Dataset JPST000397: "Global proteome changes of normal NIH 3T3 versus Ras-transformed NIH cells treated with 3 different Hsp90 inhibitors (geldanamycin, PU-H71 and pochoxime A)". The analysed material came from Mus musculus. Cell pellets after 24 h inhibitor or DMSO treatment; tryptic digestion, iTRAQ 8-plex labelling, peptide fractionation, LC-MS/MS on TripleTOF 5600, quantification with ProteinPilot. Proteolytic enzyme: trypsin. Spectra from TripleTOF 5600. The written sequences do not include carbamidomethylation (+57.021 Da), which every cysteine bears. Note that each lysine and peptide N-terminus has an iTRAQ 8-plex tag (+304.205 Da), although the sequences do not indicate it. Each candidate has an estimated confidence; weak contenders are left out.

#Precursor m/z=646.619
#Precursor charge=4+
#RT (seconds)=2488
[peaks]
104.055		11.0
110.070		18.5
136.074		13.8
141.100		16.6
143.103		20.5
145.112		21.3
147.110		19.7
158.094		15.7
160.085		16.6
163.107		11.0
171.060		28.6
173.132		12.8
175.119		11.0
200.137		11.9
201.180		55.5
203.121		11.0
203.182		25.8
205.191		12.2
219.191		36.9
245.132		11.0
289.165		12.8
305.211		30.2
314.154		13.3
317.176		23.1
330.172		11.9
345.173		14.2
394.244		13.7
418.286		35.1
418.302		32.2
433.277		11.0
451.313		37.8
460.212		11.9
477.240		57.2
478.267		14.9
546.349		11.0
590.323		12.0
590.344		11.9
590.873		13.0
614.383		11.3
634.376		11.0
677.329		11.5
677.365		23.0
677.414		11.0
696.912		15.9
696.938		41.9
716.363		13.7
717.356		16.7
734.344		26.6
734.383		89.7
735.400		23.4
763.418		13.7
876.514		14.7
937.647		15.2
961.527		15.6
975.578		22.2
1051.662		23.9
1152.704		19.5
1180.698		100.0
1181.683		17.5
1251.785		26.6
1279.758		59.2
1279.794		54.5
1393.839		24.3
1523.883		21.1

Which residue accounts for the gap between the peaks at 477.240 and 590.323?
For a gap of 113.083, the match is leucine or isoleucine (L/I), with residue mass 113.084.

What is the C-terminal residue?
Arginine (R)

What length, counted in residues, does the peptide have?
It contains 19 residues.

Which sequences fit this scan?
LSKNEVLMVNIGSLSTGGR
Probability correct: 99%

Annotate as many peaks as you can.
175.119 is y1 +R | 289.165 is y3 +GG | 477.240 is y5 +ST | 590.323 is y6 +L | 677.365 is y7 +S | 734.383 is y8 +G | 418.302 is b1 +L | 937.647 is b3 +SK | 1051.662 is b4 +N | 1180.698 is b5 +E | 590.873 is b5++ | 1279.794 is b6 +V | 696.938 is b7++ +L | 1523.883 is b8 +M | 158.094 is y1-NH3 | 460.212 is y5-NH3 | 330.172 is y7-H2O++ | 716.363 is y8-H2O | 717.356 is y8-NH3 | 1251.785 is a6 | 104.055 is immonium M | 305.211 is tag ion

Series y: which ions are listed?
y1, y3, y5, y6, y7 and y8.